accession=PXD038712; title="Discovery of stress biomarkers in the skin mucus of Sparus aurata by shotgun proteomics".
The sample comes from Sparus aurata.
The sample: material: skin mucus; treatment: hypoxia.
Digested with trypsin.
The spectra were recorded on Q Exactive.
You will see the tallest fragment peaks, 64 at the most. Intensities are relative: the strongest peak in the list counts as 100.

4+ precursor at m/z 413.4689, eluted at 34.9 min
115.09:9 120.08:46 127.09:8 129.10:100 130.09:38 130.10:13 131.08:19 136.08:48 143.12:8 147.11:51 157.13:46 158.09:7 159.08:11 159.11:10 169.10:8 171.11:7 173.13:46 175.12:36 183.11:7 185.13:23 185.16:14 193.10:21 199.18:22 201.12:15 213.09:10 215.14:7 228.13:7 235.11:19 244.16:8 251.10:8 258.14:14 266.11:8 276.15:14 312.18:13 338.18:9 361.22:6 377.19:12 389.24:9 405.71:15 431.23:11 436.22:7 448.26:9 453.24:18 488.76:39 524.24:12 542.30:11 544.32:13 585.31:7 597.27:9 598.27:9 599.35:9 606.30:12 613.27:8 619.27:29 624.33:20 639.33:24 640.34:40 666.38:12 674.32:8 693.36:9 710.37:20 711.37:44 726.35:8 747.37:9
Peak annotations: y1 (147.11), y2 (276.15), y5 (619.27), y6 (747.37), b5 (524.24), y1-18 (129.10), y1-17 (130.09), y2-18 (258.14), b7-18 (674.32), a2 (215.14)
First choice: IEHGSPAVIKPDMEK (confidence 90%)
Modifications: none
Formula: C72H119N19O23S
Matched intensity: 24%
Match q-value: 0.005
Observed mass: 1649.846 Da